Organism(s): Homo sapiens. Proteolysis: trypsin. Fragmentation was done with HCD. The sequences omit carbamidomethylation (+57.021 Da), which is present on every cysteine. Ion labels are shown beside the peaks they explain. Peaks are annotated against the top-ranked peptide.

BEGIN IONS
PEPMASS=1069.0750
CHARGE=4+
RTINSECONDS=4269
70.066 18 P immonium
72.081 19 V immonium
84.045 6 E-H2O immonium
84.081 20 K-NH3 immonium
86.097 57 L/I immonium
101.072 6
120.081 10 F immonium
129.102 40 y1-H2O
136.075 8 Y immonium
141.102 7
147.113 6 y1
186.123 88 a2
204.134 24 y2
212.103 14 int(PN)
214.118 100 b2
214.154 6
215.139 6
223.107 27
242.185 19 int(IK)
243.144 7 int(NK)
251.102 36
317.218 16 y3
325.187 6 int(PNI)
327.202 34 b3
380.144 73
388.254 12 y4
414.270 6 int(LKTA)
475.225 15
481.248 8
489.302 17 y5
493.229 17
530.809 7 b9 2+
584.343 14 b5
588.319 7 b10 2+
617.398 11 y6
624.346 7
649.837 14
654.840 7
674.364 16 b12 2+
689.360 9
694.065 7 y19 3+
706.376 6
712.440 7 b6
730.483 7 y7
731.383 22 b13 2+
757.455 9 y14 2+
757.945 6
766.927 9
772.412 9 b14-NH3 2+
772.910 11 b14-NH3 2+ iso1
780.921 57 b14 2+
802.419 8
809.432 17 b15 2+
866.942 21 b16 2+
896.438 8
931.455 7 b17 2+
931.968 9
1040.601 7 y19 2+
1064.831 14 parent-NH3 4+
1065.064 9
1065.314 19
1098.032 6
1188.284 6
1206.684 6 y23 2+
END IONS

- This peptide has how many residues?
  40 residues.

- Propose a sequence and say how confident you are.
  NVIKEKYGKDATNVGDEGGFAPNILENKEGLELLKTAIGK (confidence 0.99)

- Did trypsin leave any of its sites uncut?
  Uncut after K4, K6, K9, K28 and K35; total 5.

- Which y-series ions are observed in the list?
  y1, y2, y3, y4, y5, y6, y7, y14, y19 and y23.

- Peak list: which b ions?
  b2, b3, b5, b6, b9, b10, b12, b13, b14, b15, b16 and b17.

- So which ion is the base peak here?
  Assignment for m/z 214.118: b2, i.e. the first 2 residues (NV), charge 1+.